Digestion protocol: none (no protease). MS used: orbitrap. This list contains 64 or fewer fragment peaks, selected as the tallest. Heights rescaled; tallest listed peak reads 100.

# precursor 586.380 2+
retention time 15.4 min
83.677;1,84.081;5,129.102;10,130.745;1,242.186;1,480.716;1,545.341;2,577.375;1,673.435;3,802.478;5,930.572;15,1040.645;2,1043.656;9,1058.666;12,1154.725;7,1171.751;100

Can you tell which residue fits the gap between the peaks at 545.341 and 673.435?
The gap comes to 128.094. The residue that fits is lysine (K), residue mass 128.095.

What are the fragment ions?
84.081 imm K-NH3 | 242.186 b2 | 545.341 y4 | 577.375 p-H2O++ | 673.435 y5 | 802.478 y6 | 930.572 y7 | 1043.656 y8 | 1171.751 p

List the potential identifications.
KLKEKKERL, probability 99%